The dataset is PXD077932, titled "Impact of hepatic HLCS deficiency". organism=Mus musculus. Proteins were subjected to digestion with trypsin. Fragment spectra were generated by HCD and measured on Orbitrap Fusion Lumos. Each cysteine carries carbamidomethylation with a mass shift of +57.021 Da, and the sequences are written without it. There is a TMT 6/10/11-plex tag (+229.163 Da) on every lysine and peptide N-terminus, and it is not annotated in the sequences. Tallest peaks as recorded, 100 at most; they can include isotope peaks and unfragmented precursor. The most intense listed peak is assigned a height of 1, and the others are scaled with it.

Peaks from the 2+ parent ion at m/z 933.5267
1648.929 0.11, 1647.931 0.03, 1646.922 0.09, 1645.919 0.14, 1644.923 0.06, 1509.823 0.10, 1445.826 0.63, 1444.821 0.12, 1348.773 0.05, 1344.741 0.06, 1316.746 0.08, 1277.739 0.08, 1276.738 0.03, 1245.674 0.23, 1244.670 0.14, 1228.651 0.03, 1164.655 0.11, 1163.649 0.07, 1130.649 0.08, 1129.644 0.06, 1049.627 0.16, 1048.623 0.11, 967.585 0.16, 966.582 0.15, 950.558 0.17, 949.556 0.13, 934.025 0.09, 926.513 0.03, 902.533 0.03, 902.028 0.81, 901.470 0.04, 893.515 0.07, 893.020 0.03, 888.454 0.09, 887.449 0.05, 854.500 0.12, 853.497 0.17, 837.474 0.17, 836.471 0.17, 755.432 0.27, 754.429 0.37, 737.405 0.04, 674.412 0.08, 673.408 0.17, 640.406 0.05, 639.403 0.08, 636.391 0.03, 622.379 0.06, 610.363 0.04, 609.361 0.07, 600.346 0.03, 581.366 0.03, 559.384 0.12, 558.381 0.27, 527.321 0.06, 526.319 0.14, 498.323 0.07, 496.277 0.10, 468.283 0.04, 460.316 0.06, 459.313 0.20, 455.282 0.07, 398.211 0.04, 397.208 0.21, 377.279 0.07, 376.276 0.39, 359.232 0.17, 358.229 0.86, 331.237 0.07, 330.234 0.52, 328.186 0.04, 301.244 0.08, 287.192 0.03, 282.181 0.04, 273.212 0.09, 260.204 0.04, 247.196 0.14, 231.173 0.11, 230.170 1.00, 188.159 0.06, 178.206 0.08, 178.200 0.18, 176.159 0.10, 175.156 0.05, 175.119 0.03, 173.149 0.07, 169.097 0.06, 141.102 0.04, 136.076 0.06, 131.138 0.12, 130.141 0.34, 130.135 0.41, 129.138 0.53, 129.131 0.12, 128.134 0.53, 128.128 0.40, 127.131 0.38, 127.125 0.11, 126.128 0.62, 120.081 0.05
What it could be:
- QPALDVLYDVM(+15.99)K - 0.99
Elemental formula: C79[13C]8H142N16[15N]2O24S | Precursor mass error: +0.8 ppm | Intensity explained: 70% | Protein match: Eukaryotic translation initiation factor 3 subunit A (Eif3a, P23116) | Position in protein: 25-36 | Taxon: Mus musculus | Observed mass: 1865.039 Da | Residues the ladder does not order: V10-M11
Annotation:
reporter	126.128
reporter	127.125
reporter	127.131
reporter	128.128
reporter	128.134
reporter	129.131
reporter	129.138
reporter	130.135
reporter	130.141
reporter	131.138
imm Y	136.076
intact tag	230.170
intact tag iso1	231.173
internal-PAL	282.181
internal-LDV	328.186
a1	330.234
a1 iso1	331.237
b1	358.229
b1 iso1	359.232
y1	376.276
y1 iso1	377.279
internal-PALD	397.208
internal-PALD iso1	398.211
b2	455.282
y2-CH4SO	459.313
y2-CH4SO iso1	460.316
internal-PALDV	496.277
a3	498.323
b3	526.319
b3 iso1	527.321
y3-CH4SO	558.381
y3-CH4SO iso1	559.384
internal-PALDVL	609.361
internal-PALDVL iso1	610.363
y3	622.379
b4	639.403
b4 iso1	640.406
y4-CH4SO	673.408
y4-CH4SO iso1	674.412
y4	737.405
b5	754.429
b5 iso1	755.432
b6-NH3	836.471
b6-NH3 iso1	837.474
b6	853.497
b6 iso1	854.500
b7-NH3	949.556
b7	966.582
b7 iso1	967.585
y7-CH4SO	1048.623
b8	1129.644
y8-CH4SO	1163.649
b9	1244.670
y9-CH4SO	1276.738
y11-CH4SO	1444.821